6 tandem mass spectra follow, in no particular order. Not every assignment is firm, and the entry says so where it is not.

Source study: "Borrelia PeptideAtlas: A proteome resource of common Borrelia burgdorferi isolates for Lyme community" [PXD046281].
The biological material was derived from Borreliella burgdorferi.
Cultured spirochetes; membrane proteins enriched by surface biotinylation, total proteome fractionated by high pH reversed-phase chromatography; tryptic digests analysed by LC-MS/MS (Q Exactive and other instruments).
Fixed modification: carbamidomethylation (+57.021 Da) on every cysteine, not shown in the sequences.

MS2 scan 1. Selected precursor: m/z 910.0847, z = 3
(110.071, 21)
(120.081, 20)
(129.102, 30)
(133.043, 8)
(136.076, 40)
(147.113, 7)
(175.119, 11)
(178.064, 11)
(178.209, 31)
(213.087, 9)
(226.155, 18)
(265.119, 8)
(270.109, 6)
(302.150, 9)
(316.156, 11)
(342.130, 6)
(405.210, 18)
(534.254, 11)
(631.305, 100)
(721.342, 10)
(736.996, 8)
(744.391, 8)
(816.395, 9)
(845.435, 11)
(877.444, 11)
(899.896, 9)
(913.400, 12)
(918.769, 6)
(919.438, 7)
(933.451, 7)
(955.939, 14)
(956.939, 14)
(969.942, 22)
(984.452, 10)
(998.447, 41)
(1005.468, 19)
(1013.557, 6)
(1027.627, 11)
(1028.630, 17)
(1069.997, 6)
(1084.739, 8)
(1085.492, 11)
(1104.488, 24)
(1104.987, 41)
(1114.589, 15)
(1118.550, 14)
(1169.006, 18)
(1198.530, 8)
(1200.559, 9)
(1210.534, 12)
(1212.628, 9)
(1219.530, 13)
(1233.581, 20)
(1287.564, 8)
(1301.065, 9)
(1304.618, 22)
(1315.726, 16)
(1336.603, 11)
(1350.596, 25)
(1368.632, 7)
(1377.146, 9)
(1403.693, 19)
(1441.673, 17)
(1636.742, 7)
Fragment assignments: nothing assigned
Best candidate: unidentified

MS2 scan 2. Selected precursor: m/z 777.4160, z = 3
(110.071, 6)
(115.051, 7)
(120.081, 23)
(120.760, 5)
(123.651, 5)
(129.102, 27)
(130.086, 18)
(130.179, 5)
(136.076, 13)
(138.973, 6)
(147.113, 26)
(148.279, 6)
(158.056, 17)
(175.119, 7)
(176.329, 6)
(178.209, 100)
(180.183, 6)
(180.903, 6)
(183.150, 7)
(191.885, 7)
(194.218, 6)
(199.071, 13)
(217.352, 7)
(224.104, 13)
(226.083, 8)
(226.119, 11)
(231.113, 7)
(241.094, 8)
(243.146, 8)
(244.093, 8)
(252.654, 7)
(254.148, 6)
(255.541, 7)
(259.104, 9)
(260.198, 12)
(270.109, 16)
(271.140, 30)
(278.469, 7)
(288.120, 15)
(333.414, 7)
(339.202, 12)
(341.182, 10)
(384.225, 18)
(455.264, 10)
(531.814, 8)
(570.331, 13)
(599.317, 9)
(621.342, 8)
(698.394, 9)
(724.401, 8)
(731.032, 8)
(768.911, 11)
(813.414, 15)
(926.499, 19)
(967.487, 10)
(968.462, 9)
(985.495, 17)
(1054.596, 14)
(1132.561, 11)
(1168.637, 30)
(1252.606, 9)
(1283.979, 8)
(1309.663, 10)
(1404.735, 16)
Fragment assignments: nothing assigned
Best candidate: no reliable match

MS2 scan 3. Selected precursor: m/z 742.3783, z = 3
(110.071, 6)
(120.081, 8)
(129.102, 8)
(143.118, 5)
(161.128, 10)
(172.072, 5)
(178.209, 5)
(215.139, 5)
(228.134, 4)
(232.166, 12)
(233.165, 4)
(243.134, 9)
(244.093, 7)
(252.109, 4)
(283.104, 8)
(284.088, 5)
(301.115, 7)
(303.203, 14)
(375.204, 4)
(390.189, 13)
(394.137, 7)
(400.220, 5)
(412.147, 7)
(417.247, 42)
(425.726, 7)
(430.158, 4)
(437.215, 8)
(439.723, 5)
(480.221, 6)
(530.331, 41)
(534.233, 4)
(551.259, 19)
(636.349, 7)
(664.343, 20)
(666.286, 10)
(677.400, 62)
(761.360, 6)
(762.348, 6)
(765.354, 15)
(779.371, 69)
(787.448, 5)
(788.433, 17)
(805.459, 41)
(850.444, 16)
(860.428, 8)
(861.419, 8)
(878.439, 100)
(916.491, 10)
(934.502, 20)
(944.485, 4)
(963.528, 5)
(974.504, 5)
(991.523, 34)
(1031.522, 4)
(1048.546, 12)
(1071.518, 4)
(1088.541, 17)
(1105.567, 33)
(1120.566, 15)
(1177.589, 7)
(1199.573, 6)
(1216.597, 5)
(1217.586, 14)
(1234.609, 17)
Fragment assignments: nothing assigned
Best candidate: unassigned

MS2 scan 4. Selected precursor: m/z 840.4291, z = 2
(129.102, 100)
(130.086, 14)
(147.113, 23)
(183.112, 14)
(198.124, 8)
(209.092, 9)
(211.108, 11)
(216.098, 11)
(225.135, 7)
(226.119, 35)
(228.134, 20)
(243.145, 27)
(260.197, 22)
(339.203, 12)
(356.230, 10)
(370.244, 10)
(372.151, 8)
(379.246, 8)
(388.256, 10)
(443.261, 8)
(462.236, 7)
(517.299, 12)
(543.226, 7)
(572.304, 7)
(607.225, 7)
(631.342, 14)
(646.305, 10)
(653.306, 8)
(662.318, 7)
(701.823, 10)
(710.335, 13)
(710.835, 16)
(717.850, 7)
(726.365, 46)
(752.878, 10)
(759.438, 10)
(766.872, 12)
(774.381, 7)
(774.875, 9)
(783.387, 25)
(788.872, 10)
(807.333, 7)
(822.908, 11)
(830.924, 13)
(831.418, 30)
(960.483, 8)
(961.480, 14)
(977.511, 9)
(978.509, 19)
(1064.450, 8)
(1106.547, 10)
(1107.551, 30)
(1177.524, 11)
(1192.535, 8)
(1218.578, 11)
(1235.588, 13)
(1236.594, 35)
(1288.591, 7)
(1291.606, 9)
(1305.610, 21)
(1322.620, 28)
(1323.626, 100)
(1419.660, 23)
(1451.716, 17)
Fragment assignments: nothing assigned
Best candidate: no confident match

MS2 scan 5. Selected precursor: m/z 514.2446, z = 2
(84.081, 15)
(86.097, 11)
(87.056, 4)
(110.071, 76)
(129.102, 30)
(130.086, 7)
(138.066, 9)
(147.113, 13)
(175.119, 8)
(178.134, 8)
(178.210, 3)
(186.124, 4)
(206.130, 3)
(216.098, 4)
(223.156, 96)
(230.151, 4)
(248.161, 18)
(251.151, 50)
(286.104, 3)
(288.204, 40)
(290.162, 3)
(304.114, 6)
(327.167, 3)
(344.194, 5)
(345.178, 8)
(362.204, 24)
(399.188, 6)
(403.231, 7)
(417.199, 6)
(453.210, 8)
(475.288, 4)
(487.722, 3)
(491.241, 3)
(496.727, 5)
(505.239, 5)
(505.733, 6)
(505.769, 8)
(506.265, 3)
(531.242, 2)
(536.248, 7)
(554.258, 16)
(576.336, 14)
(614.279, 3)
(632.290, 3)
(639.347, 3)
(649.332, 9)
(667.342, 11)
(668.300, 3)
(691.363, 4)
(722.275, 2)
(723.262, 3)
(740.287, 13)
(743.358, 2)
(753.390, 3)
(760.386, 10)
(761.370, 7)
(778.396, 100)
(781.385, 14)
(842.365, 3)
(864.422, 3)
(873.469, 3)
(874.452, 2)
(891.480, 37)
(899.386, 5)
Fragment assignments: nothing assigned
Best candidate: no reliable match

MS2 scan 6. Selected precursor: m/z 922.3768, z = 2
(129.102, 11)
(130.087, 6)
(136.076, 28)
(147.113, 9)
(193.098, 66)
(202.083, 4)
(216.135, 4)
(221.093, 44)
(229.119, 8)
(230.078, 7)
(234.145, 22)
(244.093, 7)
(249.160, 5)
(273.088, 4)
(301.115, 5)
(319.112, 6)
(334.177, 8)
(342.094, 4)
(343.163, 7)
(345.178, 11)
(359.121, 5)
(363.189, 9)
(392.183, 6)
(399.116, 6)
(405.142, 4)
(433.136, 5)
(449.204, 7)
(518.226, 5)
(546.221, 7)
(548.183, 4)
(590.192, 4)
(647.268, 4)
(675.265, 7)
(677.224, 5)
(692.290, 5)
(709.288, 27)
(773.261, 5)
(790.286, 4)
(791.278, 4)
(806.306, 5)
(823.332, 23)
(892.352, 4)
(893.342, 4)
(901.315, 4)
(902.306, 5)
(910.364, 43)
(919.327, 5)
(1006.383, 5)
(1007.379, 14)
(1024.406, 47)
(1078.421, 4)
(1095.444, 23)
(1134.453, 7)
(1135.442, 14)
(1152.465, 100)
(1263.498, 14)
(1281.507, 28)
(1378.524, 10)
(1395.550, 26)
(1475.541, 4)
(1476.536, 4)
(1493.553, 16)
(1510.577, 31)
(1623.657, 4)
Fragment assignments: nothing assigned
Best candidate: unassigned